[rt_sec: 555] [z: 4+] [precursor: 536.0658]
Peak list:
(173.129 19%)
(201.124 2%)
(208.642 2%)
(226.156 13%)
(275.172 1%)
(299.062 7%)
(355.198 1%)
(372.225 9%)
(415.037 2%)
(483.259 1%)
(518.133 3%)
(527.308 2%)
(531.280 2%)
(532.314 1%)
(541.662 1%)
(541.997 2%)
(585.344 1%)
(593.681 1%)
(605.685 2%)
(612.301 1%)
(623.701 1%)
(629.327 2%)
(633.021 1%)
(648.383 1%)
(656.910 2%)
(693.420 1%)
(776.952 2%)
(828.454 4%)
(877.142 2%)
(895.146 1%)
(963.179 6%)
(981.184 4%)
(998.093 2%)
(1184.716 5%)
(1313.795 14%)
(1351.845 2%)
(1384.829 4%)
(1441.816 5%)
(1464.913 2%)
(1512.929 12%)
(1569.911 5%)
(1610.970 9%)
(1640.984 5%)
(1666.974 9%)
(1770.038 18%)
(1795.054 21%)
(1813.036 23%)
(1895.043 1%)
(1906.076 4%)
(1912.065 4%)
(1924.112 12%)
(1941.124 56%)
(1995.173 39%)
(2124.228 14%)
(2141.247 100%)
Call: SLKSDKKRKLEAKQEPKQ
Match confidence: very high
Molecular formula: C92H165N29O29; Calculated monoisotopic mass: 2140.2328 Da; Precursor error: +0.6 ppm; Intensity explained: 75%; Backbone bonds with an ion: 10 of 17; Organism: Homo sapiens
Fragment matches: 2141.247: prec; 1941.124: y16; 1995.173: b17; 1813.036: y15; 173.129: a2; 1770.038: b15; 1313.795: b11; 226.156: internal PK; 1512.929: b13; 1924.112: y16-NH3; 372.225: y3; 1610.970: y13; 1640.984: b14; 828.454: y7; 1384.829: b12; 629.327: y5; 201.124: b2; 998.093: b17++; 531.280: b5; 483.259: y4-H2O; 275.172: y2; 612.301: y5-NH3; 355.198: y3-NH3

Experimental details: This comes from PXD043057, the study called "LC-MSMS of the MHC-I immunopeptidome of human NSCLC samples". The sample was prepared from Homo sapiens. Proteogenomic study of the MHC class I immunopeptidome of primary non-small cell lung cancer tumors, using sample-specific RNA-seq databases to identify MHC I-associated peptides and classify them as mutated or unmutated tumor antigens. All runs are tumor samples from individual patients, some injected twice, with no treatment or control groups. The peptides were measured without protease digestion. Instrument of acquisition: orbitrap.